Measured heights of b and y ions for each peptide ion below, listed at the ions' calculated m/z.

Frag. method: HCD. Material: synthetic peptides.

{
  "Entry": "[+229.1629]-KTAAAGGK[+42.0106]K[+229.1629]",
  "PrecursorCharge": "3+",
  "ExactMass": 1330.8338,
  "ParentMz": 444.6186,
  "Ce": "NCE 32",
  "peaks": {"265.679": [1, "b(3)^2"],"273.694": [22, "y(2)^2"],"301.197": [5, "b(4)^2"],"302.205": [15, "y(3)^2"],"330.716": [21, "y(4)^2"],"336.716": [2, "b(5)^2"],"366.234": [11, "y(5)^2"],"376.276": [100, "y(1)"],"401.753": [2, "y(6)^2"],"459.313": [7, "b(2)"],"530.350": [26, "b(3)"],"546.381": [19, "y(2)"],"601.387": [30, "b(4)"],"603.403": [22, "y(3)"],"660.424": [40, "y(4)"],"672.424": [16, "b(5)"],"729.446": [6, "b(6)"],"731.461": [10, "y(5)"],"786.467": [2, "b(7)"],"802.498": [2, "y(6)"]}
}

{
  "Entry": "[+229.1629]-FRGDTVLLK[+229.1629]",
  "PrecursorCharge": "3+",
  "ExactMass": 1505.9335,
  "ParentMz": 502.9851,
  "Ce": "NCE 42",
  "peaks": {"267.173": [8, "b(2)^2"],"295.684": [3, "b(3)^2"],"353.198": [100, "b(4)^2"],"376.276": [59, "y(1)"],"377.239": [4, "b(1)"],"403.722": [17, "b(5)^2"],"453.256": [12, "b(6)^2"],"489.360": [44, "y(2)"],"509.798": [11, "b(7)^2"],"533.340": [1, "b(2)"],"566.340": [3, "b(8)^2"],"602.444": [19, "y(3)"],"701.512": [3, "y(4)"],"705.388": [5, "b(4)"],"802.560": [5, "y(5)"],"806.436": [3, "b(5)"],"905.504": [4, "b(6)"],"974.608": [2, "y(7)"],"1018.588": [4, "b(7)"],"1131.672": [1, "b(8)"]}
}

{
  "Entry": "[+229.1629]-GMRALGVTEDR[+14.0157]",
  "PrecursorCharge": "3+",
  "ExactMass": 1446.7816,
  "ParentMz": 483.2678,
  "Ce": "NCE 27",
  "peaks": {"189.135": [61, "y(1)"],"267.630": [2, "y(4)^2"],"287.670": [12, "b(3)^2"],"304.162": [52, "y(2)"],"323.189": [4, "b(4)^2"],"379.731": [2, "b(5)^2"],"408.242": [3, "b(6)^2"],"418.232": [3, "b(2)"],"433.204": [4, "y(3)"],"457.776": [4, "b(7)^2"],"508.300": [8, "b(8)^2"],"534.252": [19, "y(4)"],"572.821": [86, "b(9)^2"],"630.334": [100, "b(10)^2"],"633.320": [4, "y(5)"],"690.342": [16, "y(6)"],"803.426": [4, "y(7)"],"874.463": [4, "y(8)"]}
}